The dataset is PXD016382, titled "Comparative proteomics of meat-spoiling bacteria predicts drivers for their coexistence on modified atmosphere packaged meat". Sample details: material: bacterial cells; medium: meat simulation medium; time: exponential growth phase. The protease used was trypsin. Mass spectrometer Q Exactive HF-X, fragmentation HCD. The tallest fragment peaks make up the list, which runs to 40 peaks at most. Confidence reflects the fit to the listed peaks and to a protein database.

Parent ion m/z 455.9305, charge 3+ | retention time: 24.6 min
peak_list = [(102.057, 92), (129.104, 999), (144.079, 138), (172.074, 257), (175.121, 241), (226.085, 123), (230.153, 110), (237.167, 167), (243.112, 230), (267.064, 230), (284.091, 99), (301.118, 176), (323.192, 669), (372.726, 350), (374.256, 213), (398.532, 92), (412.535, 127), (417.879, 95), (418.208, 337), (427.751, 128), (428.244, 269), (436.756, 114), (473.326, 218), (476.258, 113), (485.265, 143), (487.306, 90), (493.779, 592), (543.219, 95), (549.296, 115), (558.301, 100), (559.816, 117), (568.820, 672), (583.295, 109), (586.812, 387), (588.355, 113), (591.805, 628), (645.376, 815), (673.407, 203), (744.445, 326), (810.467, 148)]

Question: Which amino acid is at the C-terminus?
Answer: It is arginine (R).

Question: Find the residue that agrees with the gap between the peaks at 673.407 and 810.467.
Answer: Peak-to-peak difference 137.060; matches histidine (H), residue mass 137.059.

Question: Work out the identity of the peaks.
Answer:
175.121 → y1
230.153 → b2
487.306 → y4
559.816 → y10-H2O^2+
568.820 → y10^2+
673.407 → y6
810.467 → y7

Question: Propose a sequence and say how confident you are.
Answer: TKPTQHSVAQLR 99%

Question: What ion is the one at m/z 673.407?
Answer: m/z 673.407 is labelled y6, which refers to the last 6 residues (SVAQLR), charge 1+.

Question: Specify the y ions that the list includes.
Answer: y1, y4, y6, y7 and y10.